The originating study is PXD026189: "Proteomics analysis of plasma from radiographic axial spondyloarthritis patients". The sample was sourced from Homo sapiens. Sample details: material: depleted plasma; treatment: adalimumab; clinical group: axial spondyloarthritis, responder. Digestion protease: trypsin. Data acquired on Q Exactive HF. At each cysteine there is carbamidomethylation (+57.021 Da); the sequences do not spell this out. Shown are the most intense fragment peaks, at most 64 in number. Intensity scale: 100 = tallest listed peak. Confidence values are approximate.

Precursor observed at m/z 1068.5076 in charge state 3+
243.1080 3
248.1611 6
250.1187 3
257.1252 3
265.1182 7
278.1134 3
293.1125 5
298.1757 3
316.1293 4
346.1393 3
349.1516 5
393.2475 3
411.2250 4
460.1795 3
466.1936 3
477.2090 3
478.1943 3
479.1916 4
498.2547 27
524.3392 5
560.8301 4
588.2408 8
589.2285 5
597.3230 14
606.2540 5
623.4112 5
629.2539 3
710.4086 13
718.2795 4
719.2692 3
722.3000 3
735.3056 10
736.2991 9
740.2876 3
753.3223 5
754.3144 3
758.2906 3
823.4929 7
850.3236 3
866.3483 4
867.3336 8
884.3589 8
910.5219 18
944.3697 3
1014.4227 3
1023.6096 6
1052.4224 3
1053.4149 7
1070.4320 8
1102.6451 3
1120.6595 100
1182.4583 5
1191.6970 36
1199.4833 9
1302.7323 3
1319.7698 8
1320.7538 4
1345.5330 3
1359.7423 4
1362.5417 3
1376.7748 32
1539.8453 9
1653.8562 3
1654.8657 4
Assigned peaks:
- 248.1611: y2
- 411.2250: y3
- 498.2547: y4
- 597.3230: y5
- 710.4086: y6
- 823.4929: y7
- 910.5219: y8
- 1023.6096: y9
- 1120.6595: y10
- 560.8301: y10++
- 1191.6970: y11
- 1319.7698: y12
- 1376.7748: y13
- 1539.8453: y14
- 293.1125: b2
- 478.1943: b4
- 606.2540: b5
- 753.3223: b6
- 884.3589: b7
- 1070.4320: b8
- 1199.4833: b9
- 1362.5417: b10
- 1102.6451: y10-H2O
- 1302.7323: y12-NH3
- 1359.7423: y13-NH3
- 346.1393: b3-H2O
- 460.1795: b4-H2O
- 588.2408: b5-H2O
- 589.2285: b5-NH3
- 735.3056: b6-H2O
- 736.2991: b6-NH3
- 866.3483: b7-H2O
- 867.3336: b7-NH3
- 1052.4224: b8-H2O
- 1053.4149: b8-NH3
- 1182.4583: b9-NH3
- 1345.5330: b10-NH3
- 265.1182: a2
- 243.1080: internal NQ
- 250.1187: internal NY-CO
- 257.1252: internal GQA
- 278.1134: internal NY
- 298.1757: internal PLS
- 316.1293: internal WE
- 349.1516: internal YAN
- 466.1936: internal YSTN
- 477.2090: internal YANQ
- 479.1916: internal WEY
- 623.4112: internal PLSLLV
Best match: EYANQFMWEYSTNYGQAPLSLLVSYTK (prob. 0.99)
Modified residues: none
Molecular formula: C148H211N33O45S
Calculated monoisotopic mass: 3202.4958 Da
Bonds covered: 21 of 26
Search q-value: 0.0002
From protein: Vitamin D-binding protein (GC, P02774)
Location: 154-180
Species: Homo sapiens
Neutral mass: 3202.501 Da
Order not fixed by the main ion series: E1-Y2, A3-N4, S11-N13, T26-K27